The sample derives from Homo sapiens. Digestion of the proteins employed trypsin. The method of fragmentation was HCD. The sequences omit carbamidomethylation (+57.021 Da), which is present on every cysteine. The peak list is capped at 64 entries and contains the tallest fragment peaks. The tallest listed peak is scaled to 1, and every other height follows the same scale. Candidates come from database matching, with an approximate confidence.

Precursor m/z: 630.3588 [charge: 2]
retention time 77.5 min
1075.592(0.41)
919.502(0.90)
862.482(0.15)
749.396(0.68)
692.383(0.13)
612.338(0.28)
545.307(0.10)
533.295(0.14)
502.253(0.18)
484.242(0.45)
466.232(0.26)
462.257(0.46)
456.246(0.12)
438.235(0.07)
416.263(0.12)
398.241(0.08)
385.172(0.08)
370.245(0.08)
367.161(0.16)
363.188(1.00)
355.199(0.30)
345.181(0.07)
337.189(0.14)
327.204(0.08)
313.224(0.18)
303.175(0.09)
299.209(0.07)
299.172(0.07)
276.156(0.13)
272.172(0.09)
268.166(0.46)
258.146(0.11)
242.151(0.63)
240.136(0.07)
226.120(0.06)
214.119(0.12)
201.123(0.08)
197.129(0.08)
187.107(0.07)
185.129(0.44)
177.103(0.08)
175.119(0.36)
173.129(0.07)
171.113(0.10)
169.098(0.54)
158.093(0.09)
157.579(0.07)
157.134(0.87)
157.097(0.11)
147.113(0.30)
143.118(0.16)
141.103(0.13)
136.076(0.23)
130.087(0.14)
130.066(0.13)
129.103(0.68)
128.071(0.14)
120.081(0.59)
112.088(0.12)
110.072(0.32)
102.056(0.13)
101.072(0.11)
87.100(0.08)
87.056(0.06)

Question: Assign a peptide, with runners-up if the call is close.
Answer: AIGVGLGFELQR (prob. 0.99)

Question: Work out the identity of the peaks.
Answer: 101.07 = imm(Q), 102.06 = imm(E), 112.09 = imm(R-NH3), 120.08 = imm(F), 157.13 = a2, 158.09 = y1-NH3, 175.12 = y1, 185.13 = b2, 214.12 = int GVG, 242.15 = b3, 303.18 = y2, 327.20 = int IGVG, 370.25 = a5, 398.24 = b5, 416.26 = y3, 545.31 = y4, 749.40 = y6, 862.48 = y7, 919.50 = y8, 1075.59 = y10

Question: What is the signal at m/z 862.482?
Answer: You are looking at y7 at m/z 862.482, which corresponds to the last 7 residues (LGFELQR), charge 1+.